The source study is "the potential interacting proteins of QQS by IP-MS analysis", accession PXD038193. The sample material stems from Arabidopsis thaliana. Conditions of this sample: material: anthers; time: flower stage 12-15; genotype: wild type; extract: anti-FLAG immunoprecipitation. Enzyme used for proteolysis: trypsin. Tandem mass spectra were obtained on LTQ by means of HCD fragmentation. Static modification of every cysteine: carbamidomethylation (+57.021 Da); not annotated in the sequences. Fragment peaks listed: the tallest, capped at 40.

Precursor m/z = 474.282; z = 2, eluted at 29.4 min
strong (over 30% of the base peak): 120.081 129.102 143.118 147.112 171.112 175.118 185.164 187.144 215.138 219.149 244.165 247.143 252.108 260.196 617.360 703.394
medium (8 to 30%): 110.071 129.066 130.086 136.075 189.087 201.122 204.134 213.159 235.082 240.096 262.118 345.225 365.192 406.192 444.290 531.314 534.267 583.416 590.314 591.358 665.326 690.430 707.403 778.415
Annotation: 147.112 is y1 +K, 244.165 is y2 +P, 531.314 is y5 +SSI, 171.112 is b2 +VA, 129.102 is y1-H2O, 130.086 is y1-NH3, 143.118 is a2, 120.081 is F immonium
Putative peptide: VAFVSSIPK
Confidence: 99%
Modified residues: none; Molecular formula: C45H74N10O12; Intensity explained: 34%; Bonds covered: 4 of 8; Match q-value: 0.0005